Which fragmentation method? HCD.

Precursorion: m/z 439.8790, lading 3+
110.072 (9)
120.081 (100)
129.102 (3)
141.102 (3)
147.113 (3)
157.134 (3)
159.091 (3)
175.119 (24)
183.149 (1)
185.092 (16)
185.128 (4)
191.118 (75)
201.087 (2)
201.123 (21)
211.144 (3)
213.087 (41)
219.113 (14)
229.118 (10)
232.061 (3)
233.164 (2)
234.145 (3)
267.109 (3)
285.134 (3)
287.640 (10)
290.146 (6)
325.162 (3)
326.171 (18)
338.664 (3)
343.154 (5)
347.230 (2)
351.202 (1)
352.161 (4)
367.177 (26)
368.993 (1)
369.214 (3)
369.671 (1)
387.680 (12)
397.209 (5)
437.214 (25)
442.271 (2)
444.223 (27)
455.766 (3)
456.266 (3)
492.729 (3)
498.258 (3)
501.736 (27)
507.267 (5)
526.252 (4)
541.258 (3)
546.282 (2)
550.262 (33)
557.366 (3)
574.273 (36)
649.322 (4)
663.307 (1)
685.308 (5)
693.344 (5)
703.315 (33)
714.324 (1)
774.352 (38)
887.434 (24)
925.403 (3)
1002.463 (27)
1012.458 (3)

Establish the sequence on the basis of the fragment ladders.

Precursor m/z 439.8790 at 3+ works out to 1316.615 Da neutral mass.

y series, read from the C-terminus, beginning at water plus a proton (19.018):
y1 175.119: +156.101 = R
y2 290.146: +115.027 = D
y3 437.214: +147.068 = F
y4 574.273: +137.059 = H
y5 703.315: +129.042 = E
y6 774.352: +71.037 = A
y7 887.434: +113.082 = L/I
y8 1002.463: +115.029 = D
What remains between the final y ion and the whole peptide (MH+)? 315.16 = a gap of unknown composition

Together the steps give {315.16}DLAEHFDR, with each open stretch written as its mass. Read L as L or I.

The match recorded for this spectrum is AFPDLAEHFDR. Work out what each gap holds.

AFP accounts for the 315.16 gap (calc. 315.158).
The peptide's calculated mass is 1316.615 Da.

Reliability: 0.99
Fragment matches:
m/z 110.072: Imm-H
m/z 120.081: Imm-F
m/z 157.134: int. LA-CO
m/z 175.119: y1
m/z 185.092: int. PD-CO
m/z 185.128: int. LA
m/z 191.118: a2
m/z 201.087: int. AE
m/z 201.123: int. DL-CO
m/z 213.087: int. PD
m/z 219.113: b2
m/z 229.118: int. DL
m/z 267.109: int. EH
m/z 285.134: int. HF
m/z 287.640: y4^2
m/z 290.146: y2
m/z 326.171: int. PDL
m/z 343.154: y5-H2O^2
m/z 352.161: y5^2
m/z 367.177: y9^3
m/z 387.680: y6^2
m/z 397.209: int. PDLA
m/z 437.214: y3
m/z 444.223: y7^2
m/z 492.729: y8-H2O^2
m/z 501.736: y8^2
m/z 526.252: int. PDLAE
m/z 541.258: y9-H2O^2
m/z 550.262: y9^2
m/z 574.273: y4
m/z 663.307: int. PDLAEH
m/z 685.308: y5-H2O
m/z 703.315: y5
m/z 774.352: y6
m/z 887.434: y7
m/z 1002.463: y8